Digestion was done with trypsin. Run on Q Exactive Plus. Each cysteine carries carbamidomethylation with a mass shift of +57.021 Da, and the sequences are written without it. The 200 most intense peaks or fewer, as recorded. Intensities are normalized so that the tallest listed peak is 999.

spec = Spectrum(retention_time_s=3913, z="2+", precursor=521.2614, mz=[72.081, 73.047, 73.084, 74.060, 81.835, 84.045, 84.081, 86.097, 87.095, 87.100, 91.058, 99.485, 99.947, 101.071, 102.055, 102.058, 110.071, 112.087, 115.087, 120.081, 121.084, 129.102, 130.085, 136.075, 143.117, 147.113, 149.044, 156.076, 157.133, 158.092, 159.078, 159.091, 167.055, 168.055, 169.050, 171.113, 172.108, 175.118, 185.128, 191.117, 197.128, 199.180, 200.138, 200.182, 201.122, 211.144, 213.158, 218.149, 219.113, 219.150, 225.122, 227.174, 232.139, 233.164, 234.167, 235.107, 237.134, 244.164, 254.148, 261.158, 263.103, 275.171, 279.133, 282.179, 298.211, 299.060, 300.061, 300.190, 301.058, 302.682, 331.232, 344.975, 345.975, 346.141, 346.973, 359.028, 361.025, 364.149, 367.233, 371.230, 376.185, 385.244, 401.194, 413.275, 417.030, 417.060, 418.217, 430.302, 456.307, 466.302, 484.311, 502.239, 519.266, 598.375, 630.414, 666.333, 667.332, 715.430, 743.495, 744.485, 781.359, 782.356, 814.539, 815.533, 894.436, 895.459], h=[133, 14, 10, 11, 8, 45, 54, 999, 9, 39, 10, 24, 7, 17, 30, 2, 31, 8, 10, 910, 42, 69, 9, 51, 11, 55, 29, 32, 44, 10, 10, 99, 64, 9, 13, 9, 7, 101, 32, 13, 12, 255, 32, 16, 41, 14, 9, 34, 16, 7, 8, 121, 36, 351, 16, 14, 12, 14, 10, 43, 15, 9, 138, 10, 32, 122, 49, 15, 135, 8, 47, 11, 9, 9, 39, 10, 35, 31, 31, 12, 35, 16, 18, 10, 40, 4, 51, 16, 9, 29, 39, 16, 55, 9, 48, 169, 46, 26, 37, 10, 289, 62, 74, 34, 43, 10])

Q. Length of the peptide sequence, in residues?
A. Number of residues: 8.

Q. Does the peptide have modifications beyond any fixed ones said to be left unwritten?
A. No.

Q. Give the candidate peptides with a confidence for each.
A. FLDFTWGR (prob. 0.99)

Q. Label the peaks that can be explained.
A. 175.118 [y1] | 232.139 [y2] | 418.217 [y3] | 519.266 [y4] | 666.333 [y5] | 781.359 [y6] | 894.436 [y7] | 261.158 [b2] | 376.185 [b3] | 158.092 [y1-NH3] | 401.194 [y3-NH3] | 502.239 [y4-NH3] | 233.164 [a2] | 235.107 [internal DF-CO] | 263.103 [internal DF] | 346.141 [internal DFT-H2O] | 364.149 [internal DFT] | 74.060 [immonium T] | 86.097 [immonium L/I] | 112.087 [immonium R-NH3] | 120.081 [immonium F] | 159.091 [immonium W] | 87.100 [immonium L/I 13C] | 121.084 [immonium F 13C] | 234.167 [a2 13C] | 667.332 [y5 13C] | 782.356 [y6 13C]
Probably mixed in: LLAISLVLAK [z=2] - 147.113 [y1] | 218.149 [y2] | 227.174 [b2] | 298.211 [b3] | 331.232 [y3] | 430.302 [y4] | 630.414 [y6] | 743.495 [y7] | 814.539 [y8]